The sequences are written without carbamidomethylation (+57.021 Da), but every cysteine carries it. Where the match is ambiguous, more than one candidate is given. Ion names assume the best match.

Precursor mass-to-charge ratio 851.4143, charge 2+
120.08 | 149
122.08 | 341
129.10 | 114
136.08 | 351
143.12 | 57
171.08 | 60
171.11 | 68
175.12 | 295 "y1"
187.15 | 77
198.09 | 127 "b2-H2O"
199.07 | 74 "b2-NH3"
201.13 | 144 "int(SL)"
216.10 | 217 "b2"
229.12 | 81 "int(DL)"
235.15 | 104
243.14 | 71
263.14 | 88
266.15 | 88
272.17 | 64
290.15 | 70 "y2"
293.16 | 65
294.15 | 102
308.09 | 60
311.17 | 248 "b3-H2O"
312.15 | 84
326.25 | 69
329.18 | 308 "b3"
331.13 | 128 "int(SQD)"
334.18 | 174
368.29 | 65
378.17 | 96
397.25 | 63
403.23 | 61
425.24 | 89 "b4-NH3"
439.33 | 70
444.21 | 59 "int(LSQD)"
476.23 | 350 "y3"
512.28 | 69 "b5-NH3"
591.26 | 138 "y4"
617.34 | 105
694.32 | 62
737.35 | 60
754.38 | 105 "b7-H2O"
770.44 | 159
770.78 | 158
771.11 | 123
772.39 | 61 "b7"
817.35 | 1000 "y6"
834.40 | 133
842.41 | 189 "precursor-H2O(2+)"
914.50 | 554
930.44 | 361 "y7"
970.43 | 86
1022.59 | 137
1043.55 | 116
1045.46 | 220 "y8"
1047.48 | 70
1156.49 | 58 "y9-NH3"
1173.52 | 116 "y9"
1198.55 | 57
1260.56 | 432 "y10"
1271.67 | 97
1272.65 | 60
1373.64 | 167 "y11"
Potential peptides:
  QSLLSQDLPEDWDR (confidence 99%)
Modifications: none; Bonds covered: 11 of 13; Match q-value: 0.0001; From protein: Protein disulfide-isomerase (8037869, B7Q9F1); Protein's organism: Ixodes scapularis; Measured neutral mass: 1700.814 Da; Order not fixed by the main ion series: Q1-S2, P9-E10

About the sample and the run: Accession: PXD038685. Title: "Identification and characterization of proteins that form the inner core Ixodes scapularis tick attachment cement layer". Species listed for the study: Ixodes scapularis and Oryctolagus cuniculus. The study identifies proteins forming the inner core layer of Ixodes scapularis attachment cement, aiming to find targets whose disruption would prevent tick feeding. Cement was isolated by laser-capture microdissection from cryosections of rabbit skin biopsies at sites where adult female ticks had been attached for 6 h or 24 h, and proteins were identified by LC-MS/MS, with unfed tick mouthparts used for comparison. Laser-captured cement from skin cryosections extracted in urea buffer, reduced (TCEP), alkylated (iodoacetamide), trypsin-digested in solution; nanoflow reversed-phase C18 LC-MS/MS on Easy NanoLC II with Q Exactive, searched against tick and rabbit proteins. Recorded for this sample: extract: urea protein extract, trypsin digest. Protein digestion was performed with trypsin. The measurements were made on Q Exactive HF.